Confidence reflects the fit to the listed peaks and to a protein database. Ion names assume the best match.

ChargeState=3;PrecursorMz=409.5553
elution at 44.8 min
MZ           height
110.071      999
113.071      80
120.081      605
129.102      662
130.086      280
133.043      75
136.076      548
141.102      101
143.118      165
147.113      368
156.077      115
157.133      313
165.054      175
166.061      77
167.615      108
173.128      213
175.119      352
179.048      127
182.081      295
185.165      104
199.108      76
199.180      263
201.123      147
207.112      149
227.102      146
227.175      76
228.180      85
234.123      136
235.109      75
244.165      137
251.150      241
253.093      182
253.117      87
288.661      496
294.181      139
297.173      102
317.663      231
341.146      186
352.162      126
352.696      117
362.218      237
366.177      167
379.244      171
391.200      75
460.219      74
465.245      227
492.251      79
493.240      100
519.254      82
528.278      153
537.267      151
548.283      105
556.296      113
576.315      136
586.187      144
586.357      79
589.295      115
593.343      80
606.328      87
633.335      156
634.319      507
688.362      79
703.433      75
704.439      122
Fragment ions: 110.071 is imm. H; 120.081 is imm. F; 129.102 is y_1-H2O; 130.086 is y_1-NH3; 147.113 is y_1; 199.108 is PE-CO internal; 227.102 is PE internal; 251.150 is LH internal; 288.661 is b_5-NH3^2; 294.181 is y_2; 297.173 is b_5^2; 317.663 is y_5^2; 341.146 is PEN internal; 352.162 is HVD internal; 362.218 is b_3-NH3; 379.244 is b_3; 391.200 is y_3-NH3; 465.245 is LHVD internal; 493.240 is y_8^2; 519.254 is y_4-H2O; 537.267 is y_4; 576.315 is b_5-NH3; 593.343 is b_5; 634.319 is y_5
Hits:
* KLHVDPENFK (confidence 99%)
Modified residues: none
Theoretical neutral mass: 1225.6455 Da
Error: -1.2 ppm
Cleavages seen: 6 of 9
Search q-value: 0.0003
Protein: Hemoglobin subunit beta (HBB, P02070)
Organism: Bos taurus
Precursor neutral mass: 1225.644 Da

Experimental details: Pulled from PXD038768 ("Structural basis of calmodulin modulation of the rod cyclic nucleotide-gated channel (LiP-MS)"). This sample is of Bos taurus origin. Rod outer segments in LiP buffer, calmodulin titration, 5 min proteinase K or water, boiled, deoxycholate, TCEP/iodoacetamide, trypsin/Lys-C, C18 cleanup; Easy-nLC 1200 C18 120 min gradient, Orbitrap Exploris 480, 41-window DIA; pooled DDA for library. Sample details: material: rod outer segment membranes. The protein sample was treated with trypsin for digestion. How were the spectra acquired? On Orbitrap Exploris 480, using HCD.